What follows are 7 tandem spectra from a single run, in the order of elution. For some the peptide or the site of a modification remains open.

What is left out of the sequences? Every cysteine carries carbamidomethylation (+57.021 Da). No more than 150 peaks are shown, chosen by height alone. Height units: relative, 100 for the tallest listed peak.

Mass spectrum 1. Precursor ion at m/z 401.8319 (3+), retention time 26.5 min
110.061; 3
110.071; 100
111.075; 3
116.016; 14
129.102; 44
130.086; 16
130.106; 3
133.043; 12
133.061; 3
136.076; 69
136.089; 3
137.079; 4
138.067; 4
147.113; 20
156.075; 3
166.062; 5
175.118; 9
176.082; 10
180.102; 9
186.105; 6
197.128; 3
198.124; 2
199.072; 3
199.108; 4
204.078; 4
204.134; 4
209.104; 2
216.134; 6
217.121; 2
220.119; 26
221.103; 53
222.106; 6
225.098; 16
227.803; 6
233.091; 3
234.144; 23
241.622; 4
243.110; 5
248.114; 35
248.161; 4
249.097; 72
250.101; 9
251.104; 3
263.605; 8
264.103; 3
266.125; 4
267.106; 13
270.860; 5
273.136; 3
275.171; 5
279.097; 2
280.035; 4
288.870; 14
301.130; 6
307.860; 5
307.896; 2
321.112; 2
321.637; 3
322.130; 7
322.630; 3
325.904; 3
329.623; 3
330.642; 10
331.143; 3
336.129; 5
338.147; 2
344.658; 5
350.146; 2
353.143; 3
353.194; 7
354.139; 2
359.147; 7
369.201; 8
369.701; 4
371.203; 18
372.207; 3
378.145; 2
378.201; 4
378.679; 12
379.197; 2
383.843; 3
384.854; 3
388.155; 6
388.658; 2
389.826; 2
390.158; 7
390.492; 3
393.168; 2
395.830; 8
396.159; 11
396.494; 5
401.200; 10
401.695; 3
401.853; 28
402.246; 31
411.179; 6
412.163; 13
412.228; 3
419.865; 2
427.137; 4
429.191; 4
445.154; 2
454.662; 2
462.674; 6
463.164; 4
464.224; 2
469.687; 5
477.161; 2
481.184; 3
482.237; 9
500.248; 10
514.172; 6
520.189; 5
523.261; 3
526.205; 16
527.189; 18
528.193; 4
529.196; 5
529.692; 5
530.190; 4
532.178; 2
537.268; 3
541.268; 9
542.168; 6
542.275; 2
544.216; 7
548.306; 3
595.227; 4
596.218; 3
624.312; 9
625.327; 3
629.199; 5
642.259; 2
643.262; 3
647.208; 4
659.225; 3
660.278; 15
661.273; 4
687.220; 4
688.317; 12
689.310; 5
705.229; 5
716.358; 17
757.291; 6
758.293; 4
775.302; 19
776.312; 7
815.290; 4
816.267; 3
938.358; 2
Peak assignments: imm H = 110.07 | b2-NH3 = 249.10 | imm Y = 136.08 | y1-H2O = 129.10 | b2-H2O = 248.11 | y2 = 234.14 | y1 = 147.11 | y6 = 775.30 | b4-NH3 = 527.19 | y3 = 371.20 | y1-NH3 = 130.09 | b4-H2O = 526.21 | int. HS = 225.10 | y5 = 660.28 | b3-NH3 = 412.16 | imm C(cam) = 133.04 | precursor-NH3 3+ = 396.16 | y5 2+ = 330.64 | y4 = 500.25 | b2-NH3 M+1 = 250.10 | y4-H2O = 482.24 | precursor-H2O 3+ = 395.83 | b4-H2O 2+ = 263.61 | y3-H2O = 353.19 | y5-NH3 2+ = 322.13 | b4 = 544.22 | y8 3+ = 359.15 | y6 M+1 = 776.31 | y3 2+ = 186.11 | int. CEHS = 514.17 | int. N(+0.98)CEH = 542.17 | int. HY = 301.13 | y2-H2O = 216.13 | b3-H2O = 411.18 | y6 2+ = 388.16 | y6-H2O = 757.29 | y7 2+ = 469.69 | precursor-NH3 3+ M+1 = 396.49 | int. EHS-H2O = 336.13 | b8-H2O 2+ = 520.19 | b8 2+ = 529.20 | imm Y M+1 = 137.08 | b4-NH3 M+1 = 528.19 | b2 = 266.13 | y6-H2O M+1 = 758.29 | int. CEH = 427.14 | b3 = 429.19 | b5-NH3 = 687.22 | y4-H2O 2+ = 241.62 | b6-NH3 = 816.27 | imm H M+1 = 111.08 | y3 M+1 = 372.21 | y1-H2O M+1 = 130.11 | y5 2+ M+1 = 331.14 | y5-NH3 2+ M+1 = 322.63 | int. HY-CO = 273.14 | int. YN(+0.98)-CO = 251.10 | y5-H2O 2+ = 321.64 | y6 2+ M+1 = 388.66 | int. EHS = 354.14 | y2-NH3 = 217.12 | y7 = 938.36 | y5-H2O = 642.26 | b7-NH3 2+ = 477.16 | int. YN(+0.98) = 279.10
Candidate peptides:
1. QHYN(+0.98)CEHSK (firm)
Elemental formula: C49H70N16O18S
Explained intensity: 59%
Species: Mus musculus
Measured neutral mass: 1202.474 Da

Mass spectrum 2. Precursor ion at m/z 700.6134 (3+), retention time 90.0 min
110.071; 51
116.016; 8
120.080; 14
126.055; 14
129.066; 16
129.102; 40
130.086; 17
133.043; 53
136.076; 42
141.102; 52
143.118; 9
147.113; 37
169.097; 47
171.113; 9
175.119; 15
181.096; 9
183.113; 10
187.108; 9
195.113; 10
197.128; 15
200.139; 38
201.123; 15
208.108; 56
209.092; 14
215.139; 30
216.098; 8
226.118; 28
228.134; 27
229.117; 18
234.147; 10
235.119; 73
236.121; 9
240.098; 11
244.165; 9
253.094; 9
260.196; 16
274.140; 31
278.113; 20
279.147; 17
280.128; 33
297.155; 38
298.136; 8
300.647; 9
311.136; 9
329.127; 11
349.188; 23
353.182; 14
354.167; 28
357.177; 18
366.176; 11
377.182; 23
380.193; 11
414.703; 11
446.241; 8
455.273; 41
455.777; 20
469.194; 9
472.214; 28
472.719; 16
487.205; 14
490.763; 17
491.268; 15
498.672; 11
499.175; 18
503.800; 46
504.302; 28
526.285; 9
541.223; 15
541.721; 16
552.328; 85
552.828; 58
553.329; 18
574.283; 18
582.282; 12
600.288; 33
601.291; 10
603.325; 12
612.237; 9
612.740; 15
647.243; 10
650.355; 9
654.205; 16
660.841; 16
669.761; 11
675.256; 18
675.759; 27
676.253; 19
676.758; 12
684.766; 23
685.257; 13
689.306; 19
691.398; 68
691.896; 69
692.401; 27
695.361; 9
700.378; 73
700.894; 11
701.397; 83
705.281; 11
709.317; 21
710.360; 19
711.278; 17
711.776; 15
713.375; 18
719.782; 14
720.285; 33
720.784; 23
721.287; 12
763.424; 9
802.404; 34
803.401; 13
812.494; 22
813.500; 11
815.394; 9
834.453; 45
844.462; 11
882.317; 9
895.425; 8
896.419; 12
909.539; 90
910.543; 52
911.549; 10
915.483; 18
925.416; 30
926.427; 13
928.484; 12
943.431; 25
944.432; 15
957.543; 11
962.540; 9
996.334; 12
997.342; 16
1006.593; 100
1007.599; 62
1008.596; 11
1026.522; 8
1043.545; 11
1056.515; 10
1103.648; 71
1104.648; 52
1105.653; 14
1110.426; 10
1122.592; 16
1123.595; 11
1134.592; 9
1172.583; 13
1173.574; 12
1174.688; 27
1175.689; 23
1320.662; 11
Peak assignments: b2 = 235.12 | imm C(cam) = 133.04 | imm H = 110.07 | b5 = 600.29 | y3 = 274.14 | b3-H2O = 354.17 | b12-H2O 2+ M+1 = 675.76 | b12-H2O 2+ = 675.26 | b6 = 713.38 | b4 = 487.21 | b13 2+ = 719.78 | b5-H2O = 582.28 | b8 = 996.33 | b8 2+ = 498.67 | b7 2+ = 414.70 | b11-NH3 2+ = 647.24 | b5 M+1 = 601.29 | b10 2+ = 612.24 | b4-H2O = 469.19 | b5 2+ = 300.65 | b2 M+1 = 236.12 | b6-H2O = 695.36
Candidate peptides:
1. HPHDIIDDINSGAVECPAS with an iron(III) ion in place of three protons (+52.911 Da); the site is not settled (fair)
Measured neutral mass: 2098.818 Da

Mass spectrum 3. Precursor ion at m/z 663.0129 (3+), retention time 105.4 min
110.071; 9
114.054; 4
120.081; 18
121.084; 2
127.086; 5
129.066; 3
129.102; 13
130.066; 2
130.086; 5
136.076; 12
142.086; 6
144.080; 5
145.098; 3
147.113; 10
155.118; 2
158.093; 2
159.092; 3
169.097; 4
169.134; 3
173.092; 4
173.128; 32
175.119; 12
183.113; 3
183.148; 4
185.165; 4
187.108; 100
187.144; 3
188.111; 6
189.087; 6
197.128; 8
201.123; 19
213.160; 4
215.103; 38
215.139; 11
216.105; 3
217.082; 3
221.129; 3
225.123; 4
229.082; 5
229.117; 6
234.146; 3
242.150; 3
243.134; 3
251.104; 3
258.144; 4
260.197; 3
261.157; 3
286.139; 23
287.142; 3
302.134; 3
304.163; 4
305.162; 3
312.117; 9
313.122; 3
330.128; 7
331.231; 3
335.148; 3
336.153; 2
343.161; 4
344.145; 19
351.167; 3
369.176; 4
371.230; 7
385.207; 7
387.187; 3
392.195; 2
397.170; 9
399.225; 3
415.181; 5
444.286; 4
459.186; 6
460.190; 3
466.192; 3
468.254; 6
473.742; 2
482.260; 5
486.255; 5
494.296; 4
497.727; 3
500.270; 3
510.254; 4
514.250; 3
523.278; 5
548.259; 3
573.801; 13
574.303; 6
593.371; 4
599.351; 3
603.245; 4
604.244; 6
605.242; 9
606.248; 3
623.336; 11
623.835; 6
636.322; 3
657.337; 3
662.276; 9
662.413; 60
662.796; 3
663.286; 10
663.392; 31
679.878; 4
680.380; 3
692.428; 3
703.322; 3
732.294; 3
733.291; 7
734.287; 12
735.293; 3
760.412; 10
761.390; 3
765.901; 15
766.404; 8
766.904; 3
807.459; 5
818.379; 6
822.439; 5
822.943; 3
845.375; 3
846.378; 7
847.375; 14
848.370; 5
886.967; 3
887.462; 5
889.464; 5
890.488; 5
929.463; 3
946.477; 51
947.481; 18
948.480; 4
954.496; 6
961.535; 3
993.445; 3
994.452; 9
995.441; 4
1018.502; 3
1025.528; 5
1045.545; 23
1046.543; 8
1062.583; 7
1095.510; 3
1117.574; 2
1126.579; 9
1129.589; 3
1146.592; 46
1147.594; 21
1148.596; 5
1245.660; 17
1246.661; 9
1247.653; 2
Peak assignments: a2 = 187.11 | y8 = 946.48 | y10 = 1146.59 | b2 = 215.10 | int. VT-CO = 173.13 | int. IGD = 286.14 | y9 = 1045.55 | y10 M+1 = 1147.59 | b3 = 344.15 | int. VT = 201.12 | y8 M+1 = 947.48 | y11 = 1245.66 | y14 2+ = 765.90 | y1-H2O = 129.10 | y10 2+ = 573.80 | y11 2+ = 623.34 | int. Q(+0.98)I-CO = 215.14 | y1 = 147.11 | y6 = 760.41 | y11 M+1 = 1246.66 | y14 2+ M+1 = 766.40 | y9 M+1 = 1046.54 | int. GDIV = 385.21 | int. VQ(+0.98) = 229.12 | y10 2+ M+1 = 574.30 | a2 M+1 = 188.11 | y11 2+ M+1 = 623.84 | y7 = 889.46 | y16 2+ M+1 = 887.46 | int. Q(+0.98)IGD = 415.18 | y9 2+ = 523.28 | y10 M+2 = 1148.60 | y15 2+ = 822.44 | y1-NH3 = 130.09 | a5 = 486.26 | y4 = 444.29 | y8 M+2 = 948.48 | int. IV-CO = 185.17 | y12 2+ = 679.88 | int. TVG = 258.14 | int. IV = 213.16 | y12 2+ M+1 = 680.38 | int. Q(+0.98)I = 243.13 | y15 2+ M+1 = 822.94 | b2 M+1 = 216.11 | y2 = 234.15 | b5 = 514.25 | int. TVGE = 387.19 | y14 2+ M+2 = 766.90 | int. VT-H2O = 183.11 | int. VQ(+0.98)IG = 399.23 | y16 2+ = 886.97 | precursor-NH3 3+ = 657.34 | int. IGD M+1 = 287.14 | y8 2+ = 473.74
Candidate peptides:
1. DVQ(+0.98)IGDIVTVGECRPLSK (fair)
2. DVQIGDIVTVGECRPLSK selected as M+1 (speculative)
Deamidation and a 13C precursor both add about 1 Da.
Measured neutral mass: 1986.017 Da

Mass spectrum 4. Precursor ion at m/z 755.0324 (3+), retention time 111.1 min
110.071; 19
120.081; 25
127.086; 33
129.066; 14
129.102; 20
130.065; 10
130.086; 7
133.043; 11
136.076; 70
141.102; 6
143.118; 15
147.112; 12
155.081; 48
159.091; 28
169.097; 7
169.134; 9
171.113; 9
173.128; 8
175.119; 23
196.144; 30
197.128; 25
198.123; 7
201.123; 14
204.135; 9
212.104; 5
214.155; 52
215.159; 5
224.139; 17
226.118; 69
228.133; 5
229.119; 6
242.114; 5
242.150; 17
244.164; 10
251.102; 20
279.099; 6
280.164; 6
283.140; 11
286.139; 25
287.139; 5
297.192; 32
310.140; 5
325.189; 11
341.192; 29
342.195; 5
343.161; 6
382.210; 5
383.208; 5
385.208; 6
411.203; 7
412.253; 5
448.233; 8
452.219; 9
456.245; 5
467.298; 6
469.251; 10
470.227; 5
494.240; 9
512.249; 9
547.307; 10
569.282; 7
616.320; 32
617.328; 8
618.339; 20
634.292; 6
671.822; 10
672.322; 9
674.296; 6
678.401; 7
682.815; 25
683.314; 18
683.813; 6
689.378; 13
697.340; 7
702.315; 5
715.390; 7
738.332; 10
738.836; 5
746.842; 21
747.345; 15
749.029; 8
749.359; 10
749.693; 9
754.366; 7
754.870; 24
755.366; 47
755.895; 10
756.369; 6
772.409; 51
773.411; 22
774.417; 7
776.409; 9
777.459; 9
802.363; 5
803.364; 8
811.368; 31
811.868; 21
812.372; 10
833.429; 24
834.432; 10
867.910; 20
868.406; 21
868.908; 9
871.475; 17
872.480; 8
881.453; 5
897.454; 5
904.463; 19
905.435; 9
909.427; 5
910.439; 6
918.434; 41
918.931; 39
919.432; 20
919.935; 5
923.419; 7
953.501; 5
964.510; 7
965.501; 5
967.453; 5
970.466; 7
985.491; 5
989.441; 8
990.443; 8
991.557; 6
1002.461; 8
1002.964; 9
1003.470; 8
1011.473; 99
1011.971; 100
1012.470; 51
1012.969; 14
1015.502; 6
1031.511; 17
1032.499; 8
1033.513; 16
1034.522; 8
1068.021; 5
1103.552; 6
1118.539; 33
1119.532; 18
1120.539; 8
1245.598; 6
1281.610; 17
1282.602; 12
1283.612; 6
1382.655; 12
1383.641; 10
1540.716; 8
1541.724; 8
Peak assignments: y18 2+ M+1 = 1011.97 | y18 2+ = 1011.47 | a2 = 214.16 | y18 2+ M+2 = 1012.47 | y17 2+ = 918.43 | y17 2+ M+1 = 918.93 | y15 2+ = 811.37 | imm W = 159.09 | y8 = 833.43 | y1 = 175.12 | y15 2+ M+1 = 811.87 | y16 2+ M+1 = 868.41 | y17 2+ M+2 = 919.43 | y16 2+ = 867.91 | y5 = 618.34 | y9 = 904.46 | b2-H2O = 224.14 | b2 = 242.15 | y10 = 1033.51 | y18 2+ M+3 = 1012.97 | y6 = 689.38 | imm C(cam) = 133.04 | y13 2+ = 671.82 | precursor-H2O 3+ M+1 = 749.36 | y8 M+1 = 834.43 | y4 = 547.31 | y15 2+ M+2 = 812.37 | y18-H2O 2+ M+1 = 1002.96 | precursor-H2O 3+ M+2 = 749.69 | b4-NH3 = 512.25 | y7 = 776.41 | y13 2+ M+1 = 672.32 | y16 2+ M+2 = 868.91 | y18-H2O 2+ M+2 = 1003.47 | y3 = 448.23 | y10 M+1 = 1034.52 | precursor-H2O 3+ = 749.03 | y18-H2O 2+ = 1002.46 | b3-NH3 = 411.20 | y12 = 1245.60 | y10-H2O = 1015.50 | int. PPD = 310.14 | y15-H2O 2+ = 802.36 | a2 M+1 = 215.16 | y17-H2O 2+ = 909.43 | y19 2+ = 1068.02 | y17 2+ M+3 = 919.94
Candidate peptides:
1. QIWTLEQPPDEAGSAAVCLR with a sodium ion in place of a proton (+21.982 Da) (unlocalised) (good)
Species: Mus musculus
Measured neutral mass: 2262.075 Da

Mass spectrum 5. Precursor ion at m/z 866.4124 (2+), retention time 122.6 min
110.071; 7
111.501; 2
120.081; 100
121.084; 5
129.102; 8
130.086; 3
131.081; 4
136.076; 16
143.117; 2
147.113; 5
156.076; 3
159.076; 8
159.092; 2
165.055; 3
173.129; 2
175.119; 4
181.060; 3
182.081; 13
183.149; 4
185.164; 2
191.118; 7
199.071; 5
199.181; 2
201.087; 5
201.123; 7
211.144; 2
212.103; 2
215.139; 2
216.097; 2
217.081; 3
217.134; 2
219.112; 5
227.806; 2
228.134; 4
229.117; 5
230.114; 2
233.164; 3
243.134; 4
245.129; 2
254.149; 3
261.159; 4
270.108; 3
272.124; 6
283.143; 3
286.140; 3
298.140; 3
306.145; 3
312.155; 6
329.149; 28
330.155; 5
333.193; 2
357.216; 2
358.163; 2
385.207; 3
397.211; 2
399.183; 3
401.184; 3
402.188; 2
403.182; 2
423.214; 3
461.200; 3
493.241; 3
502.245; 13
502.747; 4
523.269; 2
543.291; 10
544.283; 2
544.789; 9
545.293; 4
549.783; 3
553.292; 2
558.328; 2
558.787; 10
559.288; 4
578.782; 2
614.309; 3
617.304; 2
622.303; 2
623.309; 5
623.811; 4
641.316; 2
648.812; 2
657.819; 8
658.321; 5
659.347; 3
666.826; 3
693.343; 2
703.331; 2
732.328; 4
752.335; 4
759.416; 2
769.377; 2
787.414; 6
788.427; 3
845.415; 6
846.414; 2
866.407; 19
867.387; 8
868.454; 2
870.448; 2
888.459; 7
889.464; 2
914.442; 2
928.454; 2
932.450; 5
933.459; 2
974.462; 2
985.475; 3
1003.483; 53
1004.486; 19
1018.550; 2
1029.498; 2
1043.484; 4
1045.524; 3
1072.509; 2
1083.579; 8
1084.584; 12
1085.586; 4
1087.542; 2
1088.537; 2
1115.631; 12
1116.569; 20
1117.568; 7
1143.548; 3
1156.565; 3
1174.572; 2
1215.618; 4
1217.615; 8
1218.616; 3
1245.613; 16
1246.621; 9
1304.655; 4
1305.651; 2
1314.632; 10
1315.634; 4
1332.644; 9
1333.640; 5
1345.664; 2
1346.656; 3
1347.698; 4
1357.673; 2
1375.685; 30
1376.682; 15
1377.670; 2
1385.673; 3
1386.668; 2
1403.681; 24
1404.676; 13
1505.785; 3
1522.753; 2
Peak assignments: imm F = 120.08 | b9 = 1003.48 | a13 = 1375.69 | y2 = 329.15 | b13 = 1403.68 | b10 = 1116.57 | b9 M+1 = 1004.49 | b11 = 1245.61 | imm Y = 136.08 | a13 M+1 = 1376.68 | y1 = 182.08 | b9 2+ = 502.25 | b13 M+1 = 1404.68 | b5 = 543.29 | b10 2+ = 558.79 | b12-H2O = 1314.63 | b11 M+1 = 1246.62 | b12 = 1332.64 | b12-H2O 2+ = 657.82 | a11 = 1217.62 | b2 = 159.08 | int. AF-CO = 191.12 | b8 = 888.46 | int. SL = 201.12 | b10 M+1 = 1117.57 | b7 = 787.41 | b11 2+ = 623.31 | y2 M+1 = 330.16 | b12 M+1 = 1333.64 | b12-H2O 2+ M+1 = 658.32 | imm F M+1 = 121.08 | int. AF = 219.11 | int. LD = 229.12 | int. TD-H2O = 199.07 | b10 2+ M+1 = 559.29 | a12 = 1304.66 | b12-H2O M+1 = 1315.63 | a2 = 131.08 | int. LE = 243.13 | b9 2+ M+1 = 502.75 | b11 2+ M+1 = 623.81 | b13-H2O = 1385.67 | a11 M+1 = 1218.62 | b3-H2O = 254.15 | b12 2+ = 666.83 | int. PFTD = 461.20 | b9-H2O 2+ = 493.24 | b11-H2O 2+ = 614.31 | int. TD = 217.08 | b9-H2O = 985.48 | b7-H2O 2+ = 385.21 | int. SAF = 306.15 | b10-H2O 2+ = 549.78 | int. PF-CO = 217.13 | int. PF = 245.13 | int. SL-CO = 173.13 | a12 M+1 = 1305.65 | int. PFTDLE = 703.33 | int. LE-CO = 215.14 | b8 M+1 = 889.46 | int. DLE = 358.16 | b13-H2O 2+ = 693.34 | a7 = 759.42 | b8-H2O = 870.45 | b13-H2O M+1 = 1386.67
Candidate peptides:
1. ASLDRPFTDLESAFY (firm)
Elemental formula: C79H114N18O26
Explained intensity: 66%
Species: Mus musculus
Measured neutral mass: 1730.810 Da

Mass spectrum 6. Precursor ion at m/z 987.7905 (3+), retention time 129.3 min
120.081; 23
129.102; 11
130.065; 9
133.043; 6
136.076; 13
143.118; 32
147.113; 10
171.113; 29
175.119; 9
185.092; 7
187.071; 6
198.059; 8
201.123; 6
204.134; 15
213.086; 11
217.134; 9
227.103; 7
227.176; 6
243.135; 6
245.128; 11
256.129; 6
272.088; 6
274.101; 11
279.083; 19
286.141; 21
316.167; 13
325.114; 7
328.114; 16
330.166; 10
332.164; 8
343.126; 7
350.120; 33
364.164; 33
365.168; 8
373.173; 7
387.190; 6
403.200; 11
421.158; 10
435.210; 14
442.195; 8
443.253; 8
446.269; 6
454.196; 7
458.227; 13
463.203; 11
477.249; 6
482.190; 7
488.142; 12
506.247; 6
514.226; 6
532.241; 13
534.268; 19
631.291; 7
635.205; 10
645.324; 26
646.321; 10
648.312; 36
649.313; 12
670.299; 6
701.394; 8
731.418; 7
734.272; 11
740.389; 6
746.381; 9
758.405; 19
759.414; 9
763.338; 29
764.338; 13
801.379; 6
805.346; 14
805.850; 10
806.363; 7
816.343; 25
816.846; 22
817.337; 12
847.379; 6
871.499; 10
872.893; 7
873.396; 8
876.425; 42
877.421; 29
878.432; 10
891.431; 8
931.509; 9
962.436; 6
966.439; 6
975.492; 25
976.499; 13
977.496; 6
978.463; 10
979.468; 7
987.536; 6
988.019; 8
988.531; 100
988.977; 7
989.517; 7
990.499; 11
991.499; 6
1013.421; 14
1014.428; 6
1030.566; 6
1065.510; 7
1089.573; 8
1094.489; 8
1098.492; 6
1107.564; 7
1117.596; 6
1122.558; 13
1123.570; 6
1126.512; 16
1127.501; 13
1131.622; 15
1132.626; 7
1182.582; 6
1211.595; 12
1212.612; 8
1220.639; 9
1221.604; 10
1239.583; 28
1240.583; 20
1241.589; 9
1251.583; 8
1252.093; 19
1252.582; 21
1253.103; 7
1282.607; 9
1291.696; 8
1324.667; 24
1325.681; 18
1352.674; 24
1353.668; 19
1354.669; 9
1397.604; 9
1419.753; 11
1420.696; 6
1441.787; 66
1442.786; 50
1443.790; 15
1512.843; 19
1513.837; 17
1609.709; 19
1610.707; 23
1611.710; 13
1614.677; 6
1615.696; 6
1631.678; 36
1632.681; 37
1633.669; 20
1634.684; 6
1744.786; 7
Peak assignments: y8 = 876.43 | y6 = 648.31 | y3 = 364.16 | a2 = 143.12 | y7 = 763.34 | y8 M+1 = 877.42 | b2 = 171.11 | b12 = 1239.58 | y9 = 975.49 | b13 = 1352.67 | a13 = 1324.67 | y14 M+1 = 1610.71 | imm F = 120.08 | b3 = 286.14 | b12 M+1 = 1240.58 | y14 = 1609.71 | b13 M+1 = 1353.67 | y22 2+ M+1 = 1252.09 | y5 = 534.27 | a13 M+1 = 1325.68 | b11 = 1126.51 | int. PDD = 328.11 | y2 = 204.13 | b10 = 1013.42 | y14 2+ = 805.35 | y10 = 1122.56 | y14 M+2 = 1611.71 | int. PFA = 316.17 | y7 M+1 = 764.34 | y9 M+1 = 976.50 | a12 = 1211.60 | y6 M+1 = 649.31 | int. PDDC = 488.14 | int. ADS = 274.10 | y1-H2O = 129.10 | int. SPFA = 403.20 | y8 M+2 = 878.43 | y1 = 147.11 | y14 2+ M+1 = 805.85 | y12 = 1397.60 | y11 = 1282.61 | b12 M+2 = 1241.59 | b13 M+2 = 1354.67 | y22 2+ = 1251.58 | y3 M+1 = 365.17 | b5-H2O = 442.20 | b4 = 373.17 | y6-NH3 = 631.29 | y4 = 477.25 | y10 M+1 = 1123.57 | b10 M+1 = 1014.43 | y9 M+2 = 977.50 | imm C(cam) = 133.04
Candidate peptides:
1. VADSSPFASELLIPDDCFVLDNGLCGK plus a sodium ion in place of a proton (+21.982 Da), site not determined (good)
Species: Mus musculus
Measured neutral mass: 2960.350 Da

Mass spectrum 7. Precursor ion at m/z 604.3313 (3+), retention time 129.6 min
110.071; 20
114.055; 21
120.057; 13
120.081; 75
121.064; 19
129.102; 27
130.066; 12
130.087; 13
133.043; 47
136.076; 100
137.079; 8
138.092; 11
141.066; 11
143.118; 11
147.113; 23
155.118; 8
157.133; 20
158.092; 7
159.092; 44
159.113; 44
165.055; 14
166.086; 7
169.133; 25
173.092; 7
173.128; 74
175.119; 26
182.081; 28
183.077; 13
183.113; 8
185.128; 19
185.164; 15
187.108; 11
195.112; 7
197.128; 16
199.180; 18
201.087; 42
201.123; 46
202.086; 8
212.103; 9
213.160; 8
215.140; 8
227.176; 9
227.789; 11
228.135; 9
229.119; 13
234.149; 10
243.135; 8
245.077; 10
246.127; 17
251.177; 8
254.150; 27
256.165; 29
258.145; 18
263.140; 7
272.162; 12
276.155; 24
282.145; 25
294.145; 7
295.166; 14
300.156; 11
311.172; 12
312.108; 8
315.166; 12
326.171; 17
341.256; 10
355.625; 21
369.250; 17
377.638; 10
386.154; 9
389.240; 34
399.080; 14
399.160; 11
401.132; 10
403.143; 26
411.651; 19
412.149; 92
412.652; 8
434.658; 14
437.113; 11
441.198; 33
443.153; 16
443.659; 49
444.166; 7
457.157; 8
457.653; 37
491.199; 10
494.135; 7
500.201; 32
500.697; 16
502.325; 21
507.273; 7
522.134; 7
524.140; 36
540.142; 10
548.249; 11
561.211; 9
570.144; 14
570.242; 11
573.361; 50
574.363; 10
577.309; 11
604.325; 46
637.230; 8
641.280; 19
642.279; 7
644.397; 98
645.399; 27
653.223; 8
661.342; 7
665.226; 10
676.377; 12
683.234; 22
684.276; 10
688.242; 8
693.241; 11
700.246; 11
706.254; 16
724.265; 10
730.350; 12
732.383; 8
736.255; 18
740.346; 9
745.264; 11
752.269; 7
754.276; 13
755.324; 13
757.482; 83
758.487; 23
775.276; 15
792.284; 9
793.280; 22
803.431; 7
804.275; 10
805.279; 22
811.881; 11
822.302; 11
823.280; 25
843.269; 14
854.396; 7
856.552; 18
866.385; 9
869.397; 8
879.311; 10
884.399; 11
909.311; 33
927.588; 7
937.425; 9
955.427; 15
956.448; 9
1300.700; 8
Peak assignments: y6 = 644.40 | y7 = 757.48 | a2 = 173.13 | y5 = 573.36 | b2 = 201.12 | y3 = 389.24 | int. PVED = 441.20 | int. IAA = 256.17 | y6 M+1 = 645.40 | y1-H2O = 129.10 | int. EAV-H2O = 282.15 | y2 = 276.16 | y1 = 147.11 | y7 M+1 = 758.49 | y4 = 502.33 | int. PVEDEA = 641.28 | y2-H2O = 258.15 | y8 = 856.55 | int. IAAL = 369.25 | int. PVE = 326.17 | y1-NH3 = 130.09 | y2-NH3 2+ = 130.07 | b3 = 315.17 | int. NPV = 311.17 | int. EAV = 300.16 | b8 = 884.40 | int. PVEDE = 570.24 | y5 M+1 = 574.36 | b9-H2O = 937.43 | b8-H2O = 866.39 | y12 = 1300.70 | b2-H2O = 183.11 | y9 = 927.59 | int. PVEDEA M+1 = 642.28
Candidate peptides:
1. SLNPVEDEAVIAALLEK (firm)
Elemental formula: C80H135N19O28
Explained intensity: 30%
Species: Mus musculus
Measured neutral mass: 1809.972 Da

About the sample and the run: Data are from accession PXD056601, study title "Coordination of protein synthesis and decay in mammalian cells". Sample origin: Mus musculus. The proteins had been digested by trypsin. Instrument: Orbitrap Exploris 480 (fragmentation by HCD).